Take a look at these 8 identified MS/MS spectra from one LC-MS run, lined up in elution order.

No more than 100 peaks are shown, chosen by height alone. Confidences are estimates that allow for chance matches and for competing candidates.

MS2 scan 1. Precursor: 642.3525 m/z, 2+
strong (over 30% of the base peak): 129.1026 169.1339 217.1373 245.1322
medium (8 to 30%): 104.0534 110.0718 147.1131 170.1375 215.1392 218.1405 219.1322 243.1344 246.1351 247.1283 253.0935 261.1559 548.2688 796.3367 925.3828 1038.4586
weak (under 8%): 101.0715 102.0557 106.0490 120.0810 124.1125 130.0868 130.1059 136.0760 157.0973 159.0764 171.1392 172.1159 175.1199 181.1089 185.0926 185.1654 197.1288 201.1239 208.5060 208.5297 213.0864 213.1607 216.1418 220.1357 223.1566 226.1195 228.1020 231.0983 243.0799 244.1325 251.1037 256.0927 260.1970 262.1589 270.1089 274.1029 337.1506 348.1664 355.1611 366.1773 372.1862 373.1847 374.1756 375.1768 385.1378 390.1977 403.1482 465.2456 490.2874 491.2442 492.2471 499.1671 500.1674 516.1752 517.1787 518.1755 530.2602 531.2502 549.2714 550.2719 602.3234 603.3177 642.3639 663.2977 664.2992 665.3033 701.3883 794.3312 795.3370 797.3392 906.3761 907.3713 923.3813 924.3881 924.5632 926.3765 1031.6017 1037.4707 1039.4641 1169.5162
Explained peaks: y1+ = 147.11; y2+ = 260.20; y4+ = 490.29; y9+ = 1031.60; b2+ = 253.09; b3+ = 366.18; b4+ = 465.25; y1-H2O+ = 129.10; y1-NH3+ = 130.09; b3-H2O+ = 348.17; imm. E = 102.06; imm. H = 110.07; y1-H2O+ M+1 = 130.11
Possible identities:
- HDLVISETELK (prob. 90%)
Probable second peptide in the scan: LMIEMDGTENK, charge 2, m/z 640.80; its peaks: b2+ = 245.13; y2+ = 261.16; y3+ = 390.20; y4+ = 491.24; y5+ = 548.27; y6+ = 663.30; y7+ = 794.33; y8+ = 923.38

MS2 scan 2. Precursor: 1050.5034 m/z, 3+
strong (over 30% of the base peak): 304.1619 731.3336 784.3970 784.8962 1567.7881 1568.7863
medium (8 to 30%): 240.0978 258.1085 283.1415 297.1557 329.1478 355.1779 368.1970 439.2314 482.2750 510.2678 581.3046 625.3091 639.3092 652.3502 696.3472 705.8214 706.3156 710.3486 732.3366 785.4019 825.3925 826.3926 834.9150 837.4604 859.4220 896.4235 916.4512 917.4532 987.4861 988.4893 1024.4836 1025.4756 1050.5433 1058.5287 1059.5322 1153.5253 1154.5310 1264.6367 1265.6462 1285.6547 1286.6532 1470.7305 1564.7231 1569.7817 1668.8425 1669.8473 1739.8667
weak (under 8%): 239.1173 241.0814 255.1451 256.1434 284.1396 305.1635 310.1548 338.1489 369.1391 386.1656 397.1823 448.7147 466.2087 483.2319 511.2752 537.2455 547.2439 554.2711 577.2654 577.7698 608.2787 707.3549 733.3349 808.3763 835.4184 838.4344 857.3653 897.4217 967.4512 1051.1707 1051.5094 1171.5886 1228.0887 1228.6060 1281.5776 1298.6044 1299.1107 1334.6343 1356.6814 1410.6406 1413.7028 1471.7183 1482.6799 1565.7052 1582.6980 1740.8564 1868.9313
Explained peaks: y2+ = 304.16; y5+ = 547.24; y7+ = 731.33; y8+ = 859.42; y9+ = 916.45; y10+ = 987.49; y11+ = 1058.53; y12+ = 1171.59; y13+ = 1228.61; y14+ = 1285.65; y15+ = 1356.68; y16+ = 1413.70; y16++ = 707.35; y17+ = 1470.73; y18+ = 1567.79; y18++ = 784.40; y19+ = 1668.84; y19++ = 834.92; y20+ = 1739.87; y21+ = 1868.93; y28++ = 1298.60; b2+ = 284.14; b3+ = 355.18; b4+ = 483.23; b5+ = 554.27; b6+ = 625.31; b7+ = 696.35; b8+ = 825.39; b9+ = 896.42; b10+ = 1024.48; b11+ = 1153.53; b12+ = 1281.58; b13+ = 1410.64; b15+ = 1582.70; b4-NH3+ = 466.21; b5-NH3+ = 537.25; b6-NH3+ = 608.28; b8-NH3+ = 808.38; b15-H2O+ = 1564.72; b15-NH3+ = 1565.71; a2+ = 256.14; internal QE-H2O = 240.10; internal QE = 258.11; internal PGGA = 283.14; internal PAQ = 297.16; internal EAQ = 329.15; internal QEQ = 386.17; internal PGGAGG = 397.18; internal PAQAA = 439.23; internal PAQAAA = 510.27; y2+ M+1 = 305.16; internal PAQAAA M+1 = 511.28; y7+ M+1 = 732.34; y7+ M+2 = 733.33; y18++ M+1 = 784.90; y18++ M+2 = 785.40; b8+ M+1 = 826.39; y19++ M+1 = 835.42; b9+ M+1 = 897.42; y9+ M+1 = 917.45; y10+ M+1 = 988.49; y11+ M+1 = 1059.53; b11+ M+1 = 1154.53; y14+ M+1 = 1286.65; y28++ M+1 = 1299.11; y18+ M+1 = 1568.79; y18+ M+2 = 1569.78; y19+ M+1 = 1669.85; y20+ M+1 = 1740.86
Possible identities:
- WPAQAAAEAQEQEATPGGAGGLAAGKPSGADER (prob. 95%)
- PWAQAAAEAQEQEATPGGAGGLAAGKPSGADER (prob. 5%)
Two adjacent residues could be the other way round.

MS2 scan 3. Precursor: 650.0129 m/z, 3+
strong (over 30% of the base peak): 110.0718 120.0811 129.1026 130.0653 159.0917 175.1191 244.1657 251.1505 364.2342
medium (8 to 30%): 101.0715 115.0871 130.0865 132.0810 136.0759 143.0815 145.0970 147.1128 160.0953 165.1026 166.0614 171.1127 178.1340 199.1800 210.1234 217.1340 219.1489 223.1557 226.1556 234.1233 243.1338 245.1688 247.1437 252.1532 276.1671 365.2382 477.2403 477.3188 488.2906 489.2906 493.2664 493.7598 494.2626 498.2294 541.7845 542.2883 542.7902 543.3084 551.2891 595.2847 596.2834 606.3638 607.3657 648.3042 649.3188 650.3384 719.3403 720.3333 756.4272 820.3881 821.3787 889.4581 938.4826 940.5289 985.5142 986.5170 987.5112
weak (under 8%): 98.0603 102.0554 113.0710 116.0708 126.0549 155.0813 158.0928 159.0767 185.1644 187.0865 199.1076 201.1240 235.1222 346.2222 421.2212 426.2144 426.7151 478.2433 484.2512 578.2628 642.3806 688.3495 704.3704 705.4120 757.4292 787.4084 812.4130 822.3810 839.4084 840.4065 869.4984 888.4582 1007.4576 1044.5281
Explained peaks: y1+ = 175.12; y8++ = 542.29; b2+ = 143.08; b7+ = 484.25; y1-NH3+ = 158.09; a2+ = 115.09; imm. Y = 136.08; y8++ M+1 = 542.79
Possible identities:
- AAAAAAGAGGPVSLTYRC(cam)KR (prob. 90%)

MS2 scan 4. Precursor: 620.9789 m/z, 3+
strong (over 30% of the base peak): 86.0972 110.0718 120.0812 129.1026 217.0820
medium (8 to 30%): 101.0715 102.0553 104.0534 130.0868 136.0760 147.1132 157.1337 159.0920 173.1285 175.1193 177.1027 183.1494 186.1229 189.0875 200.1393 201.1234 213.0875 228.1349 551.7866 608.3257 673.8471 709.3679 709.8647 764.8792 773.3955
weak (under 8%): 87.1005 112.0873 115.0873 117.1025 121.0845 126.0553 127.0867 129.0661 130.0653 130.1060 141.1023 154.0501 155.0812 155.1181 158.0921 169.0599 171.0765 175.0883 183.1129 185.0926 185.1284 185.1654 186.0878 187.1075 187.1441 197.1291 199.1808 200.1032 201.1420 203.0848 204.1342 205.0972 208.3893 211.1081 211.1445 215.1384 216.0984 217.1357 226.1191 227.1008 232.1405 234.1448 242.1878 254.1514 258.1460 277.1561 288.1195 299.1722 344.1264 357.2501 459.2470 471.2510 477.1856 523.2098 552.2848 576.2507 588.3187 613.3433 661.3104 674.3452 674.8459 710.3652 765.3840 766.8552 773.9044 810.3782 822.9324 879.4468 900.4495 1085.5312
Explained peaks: y1+ = 175.12; y2+ = 232.14; y8++ = 459.25; y10++ = 551.79; y11++ = 608.33; y12++ = 673.85; y13++ = 709.37; y14++ = 773.40; y15++ = 822.93; b2+ = 217.08; y1-NH3+ = 158.09; y5-NH3+ = 613.34; y8-NH3+ = 900.45; y10-NH3+ = 1085.53; y14-NH3++ = 764.88; a2+ = 189.09; internal SAE = 288.12; internal VQA = 299.17; imm. L/I = 86.10; imm. Q = 101.07; imm. E = 102.06; imm. M = 104.05; imm. R-NH3 = 112.09; imm. L/I M+1 = 87.10; y10++ M+1 = 552.28; y12++ M+1 = 674.35; y12++ M+2 = 674.85; y13++ M+1 = 709.86; y13++ M+2 = 710.37; y14-NH3++ M+1 = 765.38; y14++ M+1 = 773.90
Possible identities:
- SEVQAMLGQSAEELRGR (prob. 99%)

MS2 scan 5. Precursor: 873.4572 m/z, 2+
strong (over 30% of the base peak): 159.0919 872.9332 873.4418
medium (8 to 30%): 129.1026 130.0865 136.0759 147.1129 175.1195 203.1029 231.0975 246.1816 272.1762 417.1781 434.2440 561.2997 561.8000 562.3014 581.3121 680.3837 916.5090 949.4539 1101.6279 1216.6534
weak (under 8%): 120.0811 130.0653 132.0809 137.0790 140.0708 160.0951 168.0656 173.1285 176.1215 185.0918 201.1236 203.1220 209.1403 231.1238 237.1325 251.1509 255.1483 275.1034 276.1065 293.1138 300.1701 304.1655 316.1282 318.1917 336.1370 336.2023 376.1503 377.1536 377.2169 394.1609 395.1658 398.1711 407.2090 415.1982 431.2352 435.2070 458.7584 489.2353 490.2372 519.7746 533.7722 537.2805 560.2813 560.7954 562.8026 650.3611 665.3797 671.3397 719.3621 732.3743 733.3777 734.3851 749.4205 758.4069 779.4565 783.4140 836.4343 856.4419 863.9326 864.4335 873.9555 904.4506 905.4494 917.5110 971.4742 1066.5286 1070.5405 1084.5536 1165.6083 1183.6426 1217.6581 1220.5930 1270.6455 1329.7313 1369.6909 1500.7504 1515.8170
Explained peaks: y1+ = 147.11; y2+ = 246.18; y3+ = 377.22; y4+ = 434.24; y5+ = 581.31; y6+ = 680.38; y7+ = 779.46; y8+ = 916.51; y8++ = 458.76; y10+ = 1101.63; y11+ = 1216.65; y12+ = 1329.73; y12++ = 665.38; y13+ = 1515.82; y13++ = 758.41; b2+ = 231.10; b3+ = 417.18; b9+ = 1066.53; b9++ = 533.77; b10+ = 1165.61; b12+ = 1369.69; b13+ = 1500.75; y1-H2O+ = 129.10; y1-NH3+ = 130.09; y13-H2O++ = 749.42; b8-H2O+ = 949.45; a2+ = 203.10; internal WL-CO = 272.18; internal WL = 300.17; internal VFG = 304.17; internal EW = 316.13; internal FGM = 336.14; internal HVV = 336.20; internal WLD = 415.20; internal VFGM = 435.21; imm. F = 120.08; imm. W = 159.09; imm. W M+1 = 160.10; y8+ M+1 = 917.51; y11+ M+1 = 1217.66
Possible identities:
- TEWLDGKHVVFGMVK (prob. 99%)

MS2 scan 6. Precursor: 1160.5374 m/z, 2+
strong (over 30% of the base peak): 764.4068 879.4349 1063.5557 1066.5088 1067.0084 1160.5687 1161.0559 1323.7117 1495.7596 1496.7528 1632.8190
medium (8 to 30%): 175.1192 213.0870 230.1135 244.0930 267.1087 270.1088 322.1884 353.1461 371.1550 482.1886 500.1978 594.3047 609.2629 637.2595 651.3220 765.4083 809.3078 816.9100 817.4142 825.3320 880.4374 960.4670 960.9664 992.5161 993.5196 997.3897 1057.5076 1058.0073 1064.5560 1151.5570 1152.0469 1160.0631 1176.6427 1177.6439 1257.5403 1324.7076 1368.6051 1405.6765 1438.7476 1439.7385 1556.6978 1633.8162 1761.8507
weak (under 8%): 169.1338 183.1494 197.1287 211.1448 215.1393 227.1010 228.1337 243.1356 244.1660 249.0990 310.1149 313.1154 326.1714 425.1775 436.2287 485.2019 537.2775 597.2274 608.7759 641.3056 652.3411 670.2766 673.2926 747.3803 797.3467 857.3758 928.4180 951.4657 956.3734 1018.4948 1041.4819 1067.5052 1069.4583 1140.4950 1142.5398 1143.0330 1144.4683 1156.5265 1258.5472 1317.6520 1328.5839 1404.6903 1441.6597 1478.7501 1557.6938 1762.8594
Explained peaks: y1+ = 175.12; y2+ = 322.19; y3+ = 436.23; y4+ = 537.28; y5+ = 594.30; y6+ = 651.32; y7+ = 764.41; y8+ = 879.43; y9+ = 992.52; y10+ = 1063.56; y11+ = 1176.64; y12+ = 1323.71; y13+ = 1438.75; y14+ = 1495.76; y15+ = 1632.82; y15++ = 816.91; y16+ = 1761.85; y18++ = 960.47; y20++ = 1066.51; b8+ = 825.33; b10+ = 997.39; b11+ = 1144.47; b12+ = 1257.54; b13+ = 1328.58; b14+ = 1441.66; b15+ = 1556.70; y7-NH3+ = 747.38; y18-H2O++ = 951.47; y20-H2O++ = 1057.51; b7-H2O+ = 670.28; a8+ = 797.35; parent-H2O++ = 1151.56; internal PD = 213.09; internal LGG = 228.13; internal EH-H2O = 249.10; internal EH = 267.11; internal PDG = 270.11; internal HGD = 310.11; internal TPDG = 371.16; internal GTEH = 425.18; internal PDGTE = 500.20; internal PDGTEH = 637.26; y7+ M+1 = 765.41; y15++ M+1 = 817.41; y8+ M+1 = 880.44; y18++ M+1 = 960.97; y9+ M+1 = 993.52; y20-H2O++ M+1 = 1058.01; y10+ M+1 = 1064.56; y20++ M+1 = 1067.01; y20++ M+2 = 1067.51; y11+ M+1 = 1177.64; b12+ M+1 = 1258.55; y12+ M+1 = 1324.71; y13+ M+1 = 1439.74; y14+ M+1 = 1496.75; b15+ M+1 = 1557.69; y15+ M+1 = 1633.82; y16+ M+1 = 1762.86
Possible identities:
- STPDGTEHGDFLALDLGGTNFR (prob. 99%)

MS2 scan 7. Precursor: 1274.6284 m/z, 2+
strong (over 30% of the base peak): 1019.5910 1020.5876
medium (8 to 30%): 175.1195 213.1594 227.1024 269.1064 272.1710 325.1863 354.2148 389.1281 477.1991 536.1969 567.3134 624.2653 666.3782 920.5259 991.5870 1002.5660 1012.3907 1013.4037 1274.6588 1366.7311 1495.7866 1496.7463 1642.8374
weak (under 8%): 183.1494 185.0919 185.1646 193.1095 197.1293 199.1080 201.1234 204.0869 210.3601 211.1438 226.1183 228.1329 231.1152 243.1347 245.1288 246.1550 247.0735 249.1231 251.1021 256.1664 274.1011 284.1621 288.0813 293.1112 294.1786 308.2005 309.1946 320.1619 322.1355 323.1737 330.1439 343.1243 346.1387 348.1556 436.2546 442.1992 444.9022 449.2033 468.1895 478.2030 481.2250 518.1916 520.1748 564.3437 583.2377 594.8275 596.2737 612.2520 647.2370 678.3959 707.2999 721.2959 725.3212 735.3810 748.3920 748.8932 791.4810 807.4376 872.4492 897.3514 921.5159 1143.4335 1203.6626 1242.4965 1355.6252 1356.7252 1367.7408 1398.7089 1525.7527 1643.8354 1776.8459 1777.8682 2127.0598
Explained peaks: b4+ = 354.21; b6+ = 564.34; b7+ = 678.40; b8+ = 791.48; b9+ = 920.53; b10+ = 1019.59; b12+ = 1203.66; b13+ = 1366.73; b14+ = 1495.79; b14++ = 748.39; b15+ = 1642.84; b16++ = 872.45; b10-NH3+ = 1002.57; internal GPA = 226.12; internal TGD = 274.10; internal VPS = 284.16; internal GDD = 288.08; internal GPAP = 323.17; internal PLN = 325.19; internal PSY-H2O = 330.14; internal PSY = 348.16; internal TGDD = 389.13; internal PSYE = 477.20; internal PLNLE = 567.31; internal PSYEF = 624.27; internal PLNLEV = 666.38; internal PSYE M+1 = 478.20; b14++ M+1 = 748.89; b10+ M+1 = 1020.59; b13+ M+1 = 1367.74; b15+ M+1 = 1643.84
Possible identities:
- KGPAPLNLEVPSYEFTGDDMVIVG (prob. 90%)

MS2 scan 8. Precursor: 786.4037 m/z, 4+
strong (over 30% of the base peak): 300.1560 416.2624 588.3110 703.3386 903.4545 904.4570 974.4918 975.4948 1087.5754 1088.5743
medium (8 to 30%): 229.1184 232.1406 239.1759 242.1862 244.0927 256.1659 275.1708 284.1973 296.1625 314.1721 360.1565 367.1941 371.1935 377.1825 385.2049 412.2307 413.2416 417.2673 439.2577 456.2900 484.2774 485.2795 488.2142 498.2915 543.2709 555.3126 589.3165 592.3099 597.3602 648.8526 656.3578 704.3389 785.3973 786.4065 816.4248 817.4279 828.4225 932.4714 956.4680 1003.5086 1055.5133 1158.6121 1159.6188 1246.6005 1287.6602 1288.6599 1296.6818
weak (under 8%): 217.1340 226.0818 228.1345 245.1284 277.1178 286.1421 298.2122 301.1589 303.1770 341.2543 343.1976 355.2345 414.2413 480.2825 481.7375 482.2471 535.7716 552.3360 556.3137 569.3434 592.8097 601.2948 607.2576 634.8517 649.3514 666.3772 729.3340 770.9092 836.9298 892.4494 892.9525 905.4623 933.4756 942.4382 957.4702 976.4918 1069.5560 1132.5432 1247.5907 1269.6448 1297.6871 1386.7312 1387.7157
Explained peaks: y3+ = 275.17; y4+ = 412.23; y5+ = 543.27; y6+ = 656.36; y8+ = 932.47; y9+ = 1003.51; y10+ = 1132.54; y11+ = 1246.60; b2+ = 242.19; b3+ = 341.25; b4+ = 456.29; b9+ = 1069.56; b10++ = 592.31; b11+ = 1296.68; b11++ = 648.85; b13++ = 770.91; b14++ = 828.42; b15++ = 892.45; b4-NH3+ = 439.26; b10++ M+1 = 592.81; b11++ M+1 = 649.35; b15++ M+1 = 892.95; y8+ M+1 = 933.48; b11+ M+1 = 1297.69
Possible identities:
- IKVDEFVTHNLPFDQINEAFELMHAGK (prob. 99%)
Probable second peptide in the scan: LAVEALASLDGDLAGR, charge 2, m/z 785.93; its peaks: y2+ = 232.14; b3+ = 284.20; y3+ = 303.18; b4+ = 413.24; y4+ = 416.26; b5+ = 484.28; y6+ = 588.31; b6+ = 597.36; y7+ = 703.34; y8+ = 816.42; y9+ = 903.45; y10+ = 974.49; y11+ = 1087.58; y12+ = 1158.61; y13+ = 1287.66; y14+ = 1386.73

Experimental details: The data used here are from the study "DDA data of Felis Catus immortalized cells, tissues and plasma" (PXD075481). This one is from Felis catus. Experimental condition: material: brain tissue; health: healthy. For digestion, trypsin was used. MS instrument: Q Exactive HF | fragmentation: HCD.